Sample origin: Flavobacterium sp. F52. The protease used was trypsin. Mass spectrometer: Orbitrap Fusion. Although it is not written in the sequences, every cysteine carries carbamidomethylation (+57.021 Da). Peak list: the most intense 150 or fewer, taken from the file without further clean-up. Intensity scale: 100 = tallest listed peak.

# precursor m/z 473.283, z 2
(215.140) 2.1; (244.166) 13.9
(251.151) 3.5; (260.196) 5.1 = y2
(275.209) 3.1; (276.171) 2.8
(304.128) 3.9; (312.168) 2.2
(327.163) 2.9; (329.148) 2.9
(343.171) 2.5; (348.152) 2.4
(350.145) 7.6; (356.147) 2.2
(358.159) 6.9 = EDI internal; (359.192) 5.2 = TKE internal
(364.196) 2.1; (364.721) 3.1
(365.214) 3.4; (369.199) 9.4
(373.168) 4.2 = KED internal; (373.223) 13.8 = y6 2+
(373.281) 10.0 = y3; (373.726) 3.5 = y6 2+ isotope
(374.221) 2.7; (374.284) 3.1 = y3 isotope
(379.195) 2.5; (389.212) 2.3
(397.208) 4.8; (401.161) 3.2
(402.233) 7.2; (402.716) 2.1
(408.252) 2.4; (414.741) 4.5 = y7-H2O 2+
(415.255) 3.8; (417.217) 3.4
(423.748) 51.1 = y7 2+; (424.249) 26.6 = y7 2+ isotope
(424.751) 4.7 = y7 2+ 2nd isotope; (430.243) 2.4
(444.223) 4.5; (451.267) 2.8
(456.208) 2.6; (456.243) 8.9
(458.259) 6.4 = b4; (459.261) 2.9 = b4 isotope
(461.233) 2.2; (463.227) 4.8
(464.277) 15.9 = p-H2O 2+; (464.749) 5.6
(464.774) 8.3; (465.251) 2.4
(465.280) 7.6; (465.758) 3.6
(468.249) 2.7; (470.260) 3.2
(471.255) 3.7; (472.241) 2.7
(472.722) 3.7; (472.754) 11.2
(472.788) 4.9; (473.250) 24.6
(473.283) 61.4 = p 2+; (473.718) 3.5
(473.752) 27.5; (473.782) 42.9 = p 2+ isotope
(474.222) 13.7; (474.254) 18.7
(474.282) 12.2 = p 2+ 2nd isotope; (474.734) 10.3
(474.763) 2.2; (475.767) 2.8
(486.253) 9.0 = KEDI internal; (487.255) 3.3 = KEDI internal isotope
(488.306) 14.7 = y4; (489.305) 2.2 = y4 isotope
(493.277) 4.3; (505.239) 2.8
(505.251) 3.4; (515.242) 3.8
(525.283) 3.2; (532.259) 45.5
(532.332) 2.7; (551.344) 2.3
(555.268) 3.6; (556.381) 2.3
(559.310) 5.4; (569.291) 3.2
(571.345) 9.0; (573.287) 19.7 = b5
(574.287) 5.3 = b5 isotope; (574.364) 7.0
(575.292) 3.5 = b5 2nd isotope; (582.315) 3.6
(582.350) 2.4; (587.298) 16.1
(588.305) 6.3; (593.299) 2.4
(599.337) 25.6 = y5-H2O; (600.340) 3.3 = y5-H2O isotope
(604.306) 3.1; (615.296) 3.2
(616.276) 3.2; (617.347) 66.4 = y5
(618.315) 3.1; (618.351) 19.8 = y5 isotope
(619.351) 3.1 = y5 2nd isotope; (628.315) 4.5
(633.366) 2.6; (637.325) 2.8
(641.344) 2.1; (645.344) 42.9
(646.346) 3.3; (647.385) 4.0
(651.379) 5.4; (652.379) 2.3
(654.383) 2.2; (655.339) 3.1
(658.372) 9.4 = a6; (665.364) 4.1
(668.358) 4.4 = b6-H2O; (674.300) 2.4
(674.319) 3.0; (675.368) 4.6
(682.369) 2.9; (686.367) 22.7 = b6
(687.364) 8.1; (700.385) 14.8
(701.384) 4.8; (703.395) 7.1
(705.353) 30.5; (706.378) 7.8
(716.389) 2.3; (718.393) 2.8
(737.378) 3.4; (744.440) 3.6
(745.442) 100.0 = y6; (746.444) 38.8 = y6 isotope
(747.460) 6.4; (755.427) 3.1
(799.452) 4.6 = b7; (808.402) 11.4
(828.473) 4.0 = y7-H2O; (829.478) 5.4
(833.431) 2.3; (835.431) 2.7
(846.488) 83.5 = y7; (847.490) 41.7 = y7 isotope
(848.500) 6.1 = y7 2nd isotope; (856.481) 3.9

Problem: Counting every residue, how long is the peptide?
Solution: 8 amino acid residues.

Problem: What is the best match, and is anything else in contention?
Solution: VTKEDILK [0.99]